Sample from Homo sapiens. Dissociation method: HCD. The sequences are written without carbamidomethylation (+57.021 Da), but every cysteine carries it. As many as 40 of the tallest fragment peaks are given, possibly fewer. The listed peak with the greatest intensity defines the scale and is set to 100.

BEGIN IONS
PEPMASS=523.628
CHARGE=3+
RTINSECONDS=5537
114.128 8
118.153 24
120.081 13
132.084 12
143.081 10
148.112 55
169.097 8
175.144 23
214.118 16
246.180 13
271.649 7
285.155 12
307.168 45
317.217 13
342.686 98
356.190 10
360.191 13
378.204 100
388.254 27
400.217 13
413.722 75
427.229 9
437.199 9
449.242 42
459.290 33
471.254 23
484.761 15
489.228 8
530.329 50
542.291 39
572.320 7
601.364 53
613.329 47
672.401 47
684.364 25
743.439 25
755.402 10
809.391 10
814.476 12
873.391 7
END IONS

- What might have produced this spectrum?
  APGTKGTAAAAAAAAAAKV
Certainty: 99%

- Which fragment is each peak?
    246.180 y2
  317.217 y3
  388.254 y4
  459.290 y5
  530.329 y6
  601.364 y7
  672.401 y8
  743.439 y9
  814.476 y10
  169.097 b2
  613.329 b7
  307.168 b7(2+)
  684.364 b8
  342.686 b8(2+)
  755.402 b9
  378.204 b9(2+)
  413.722 b10(2+)
  449.242 b11(2+)
  484.761 b12(2+)
  143.081 AA internal
  214.118 AAA internal
  285.155 AAAA internal
  542.291 PGTKGT internal

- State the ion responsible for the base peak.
  The signal at m/z 378.204 is annotated b9(2+): the first 9 residues (APGTKGTAA), charge 2+.

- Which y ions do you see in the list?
  y2, y3, y4, y5, y6, y7, y8, y9 and y10.

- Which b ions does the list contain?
  b2, b7, b8, b9, b10, b11 and b12.